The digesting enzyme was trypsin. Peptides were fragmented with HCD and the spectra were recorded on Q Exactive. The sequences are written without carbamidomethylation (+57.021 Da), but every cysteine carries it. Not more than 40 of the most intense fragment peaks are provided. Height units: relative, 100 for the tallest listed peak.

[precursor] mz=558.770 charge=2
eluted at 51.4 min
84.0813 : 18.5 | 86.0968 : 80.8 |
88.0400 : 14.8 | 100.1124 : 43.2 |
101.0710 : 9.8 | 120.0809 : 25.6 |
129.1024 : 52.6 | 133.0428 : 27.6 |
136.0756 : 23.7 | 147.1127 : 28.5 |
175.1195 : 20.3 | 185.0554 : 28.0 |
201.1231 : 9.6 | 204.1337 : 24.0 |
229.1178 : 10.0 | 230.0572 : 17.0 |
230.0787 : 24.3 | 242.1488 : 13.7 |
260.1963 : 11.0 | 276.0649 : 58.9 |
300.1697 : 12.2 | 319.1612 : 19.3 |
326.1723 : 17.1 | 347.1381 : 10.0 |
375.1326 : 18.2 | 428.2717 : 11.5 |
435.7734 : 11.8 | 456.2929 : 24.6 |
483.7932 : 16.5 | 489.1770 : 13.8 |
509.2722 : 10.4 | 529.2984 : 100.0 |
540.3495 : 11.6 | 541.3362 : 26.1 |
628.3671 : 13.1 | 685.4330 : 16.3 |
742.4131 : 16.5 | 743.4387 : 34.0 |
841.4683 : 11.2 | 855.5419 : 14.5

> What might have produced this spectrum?
- CDVNVPLDGK | confident, 99%

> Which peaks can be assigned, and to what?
{"84.0813": "immonium K-NH3", "86.0968": "immonium L/I", "88.0400": "immonium D", "129.1024": "y1-H2O", "133.0428": "a1", "147.1127": "y1", "201.1231": "internal LD-CO", "204.1337": "y2", "229.1178": "internal LD", "276.0649": "b2", "319.1612": "y3", "326.1723": "internal PLD", "347.1381": "a3", "375.1326": "b3", "489.1770": "b4", "529.2984": "y5", "628.3671": "y6", "742.4131": "y7"}